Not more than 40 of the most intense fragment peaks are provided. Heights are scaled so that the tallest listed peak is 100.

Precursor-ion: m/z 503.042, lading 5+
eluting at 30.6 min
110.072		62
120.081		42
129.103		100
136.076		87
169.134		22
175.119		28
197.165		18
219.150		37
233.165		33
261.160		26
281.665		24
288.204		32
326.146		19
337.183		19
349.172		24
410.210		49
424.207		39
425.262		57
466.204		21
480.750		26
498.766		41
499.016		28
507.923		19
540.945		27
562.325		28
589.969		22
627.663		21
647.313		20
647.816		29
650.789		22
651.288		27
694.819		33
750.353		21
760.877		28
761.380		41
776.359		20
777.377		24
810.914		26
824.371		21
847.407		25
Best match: PSGSHQGPVIYAQLDHSGGHHSDK (strong, 90%)
Modified residues: none
Calculated mass: 2510.1687 Da
Explained intensity: 41%
Bond coverage: 7 of 23
Protein match: Myelin protein zero-like protein 1 (MPZL1, O95297)
Species: Homo sapiens
Precursor neutral mass: 2510.174 Da
Residues the ladder does not order: P1-H5, Q6-G7, P8-V9, A12-H16, S17-H21, S22-K24
Assigned peaks: y3 (349.172), y8 (824.371), y13²⁺ (694.819), y14²⁺ (776.359), b5 (466.204), b7 (651.288), b7²⁺ (326.146), b9 (847.407), b9²⁺ (424.207), b10²⁺ (480.750), y1-H2O (129.103), y12-NH3²⁺ (650.789), immonium H (110.072), immonium Y (136.076)

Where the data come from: Species: Homo sapiens. How were the ions fragmented? By HCD.